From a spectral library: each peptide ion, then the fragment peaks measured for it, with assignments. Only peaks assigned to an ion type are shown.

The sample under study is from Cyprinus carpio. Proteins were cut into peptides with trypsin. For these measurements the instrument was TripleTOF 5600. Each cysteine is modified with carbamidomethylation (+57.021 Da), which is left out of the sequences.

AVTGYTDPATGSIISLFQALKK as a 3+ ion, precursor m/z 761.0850
120.082  122 (immonium F)
136.077  443 (immonium Y)
143.117  226 (a2)
147.114  101 (y1)
169.096  72 (PA internal)
171.112  194 (b2)
221.094  122 (GY internal)
272.162  146 (b3)
275.206  146 (y2)
322.142  196 (TGY internal)
459.336  143 (y4)
527.286  152 (PATGSI internal)
587.399  96 (y5)
703.423  120 (y13(2+))
734.460  370 (y6)
755.087  96 (p-H2O(3+))
778.449  122 (y15-H2O(2+))
787.468  999 (y15(2+))
844.982  246 (y16(2+))
858.384  120 (b9-H2O)
895.510  319 (y17(2+))
934.574  891 (y8)
1005.545  122 (y19(2+))
1047.677  789 (y9)
1056.073  222 (y20(2+))
1160.761  170 (y10)
1247.774  144 (y11)
1304.782  499 (y12)
1405.844  326 (y13)
1476.899  124 (y14)
1573.917  513 (y15)
1953.047  143 (y18)
Confidence: high, 99%